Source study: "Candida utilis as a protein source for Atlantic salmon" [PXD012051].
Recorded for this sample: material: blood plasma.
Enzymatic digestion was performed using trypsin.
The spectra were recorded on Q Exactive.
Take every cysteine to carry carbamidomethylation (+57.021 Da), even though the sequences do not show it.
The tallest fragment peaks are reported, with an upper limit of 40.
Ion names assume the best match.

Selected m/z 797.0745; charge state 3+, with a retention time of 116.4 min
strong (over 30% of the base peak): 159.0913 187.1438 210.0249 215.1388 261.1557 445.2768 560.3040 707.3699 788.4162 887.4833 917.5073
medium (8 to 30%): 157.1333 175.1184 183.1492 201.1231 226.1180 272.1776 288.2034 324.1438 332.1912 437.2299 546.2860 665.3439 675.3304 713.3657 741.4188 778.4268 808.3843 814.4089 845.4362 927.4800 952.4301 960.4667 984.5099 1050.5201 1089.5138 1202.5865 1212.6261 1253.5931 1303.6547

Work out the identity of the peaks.
y2 +NK at 261.1557, y4 +AI at 445.2768, y5 +N(deam) at 560.3040, y6 +F at 707.3699, y8 +PI at 917.5073, y14(2+) at 788.4162, b6 at 713.3657, b7 +T at 814.4089, b9 +IG at 984.5099, b11 +ID at 1212.6261, b2-17 at 226.1180

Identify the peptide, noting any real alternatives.
KNPEMITIGIDMEPIFN(deam)AINK
Assignment confidence: 0.98

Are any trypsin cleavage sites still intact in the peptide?
Cleavage was missed after K1, for a total of 1.

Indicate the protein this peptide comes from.
Apolipoprotein B-100 (LOC106571178, A0A1S3M854), residues 2676 to 2696.